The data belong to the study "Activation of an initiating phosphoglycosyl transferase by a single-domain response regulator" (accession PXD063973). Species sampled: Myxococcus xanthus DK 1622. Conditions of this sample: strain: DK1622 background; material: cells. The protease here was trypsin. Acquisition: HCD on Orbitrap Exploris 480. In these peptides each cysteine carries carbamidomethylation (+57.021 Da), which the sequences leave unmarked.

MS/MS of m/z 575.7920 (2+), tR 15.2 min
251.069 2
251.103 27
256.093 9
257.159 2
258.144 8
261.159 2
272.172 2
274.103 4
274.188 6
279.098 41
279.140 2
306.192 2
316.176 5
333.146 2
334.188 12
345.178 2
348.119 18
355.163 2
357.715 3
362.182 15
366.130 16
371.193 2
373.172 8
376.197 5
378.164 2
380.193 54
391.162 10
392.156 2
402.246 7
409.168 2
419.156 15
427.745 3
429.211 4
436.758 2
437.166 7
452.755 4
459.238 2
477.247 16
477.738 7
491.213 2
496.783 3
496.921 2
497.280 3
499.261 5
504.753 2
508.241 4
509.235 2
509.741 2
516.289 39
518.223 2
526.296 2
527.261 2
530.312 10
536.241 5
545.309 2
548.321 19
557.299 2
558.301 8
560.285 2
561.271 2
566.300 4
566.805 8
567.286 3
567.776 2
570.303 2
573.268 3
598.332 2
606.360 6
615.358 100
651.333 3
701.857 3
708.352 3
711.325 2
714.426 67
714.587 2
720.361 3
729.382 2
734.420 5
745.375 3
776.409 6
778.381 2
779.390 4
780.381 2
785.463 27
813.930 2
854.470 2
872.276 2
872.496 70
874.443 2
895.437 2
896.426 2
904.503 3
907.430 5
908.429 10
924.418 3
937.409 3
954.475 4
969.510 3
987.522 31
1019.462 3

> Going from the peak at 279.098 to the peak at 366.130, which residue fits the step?
The separation is 87.032, consistent with serine (S) at residue mass 87.032.

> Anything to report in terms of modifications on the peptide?
No modification to report.

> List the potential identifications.
YDSAVVNQVR
Probability correct: 90%

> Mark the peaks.
a2 at 251.103, internal DSA-18 at 256.093, y2-17 at 257.159, internal SAV at 258.144, internal DSA at 274.103, y2 at 274.188, b2 at 279.098, b3-18 at 348.119, y6^2 at 357.715, b3 at 366.130, internal DSAV at 373.172, y3 at 402.246, b4-18 at 419.156, y8-18^2 at 427.745, b4 at 437.166, y4-17 at 499.261, a5 at 508.241, y4 at 516.289, b5-18 at 518.223, b5 at 536.241, precursor-17^2 at 567.286, y5-17 at 598.332, y5 at 615.358, y6 at 714.426, y7 at 785.463, y8 at 872.496, y9-18 at 969.510, y9 at 987.522

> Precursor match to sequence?
The error is -7.3 ppm relative to the theoretical m/z of 575.7962.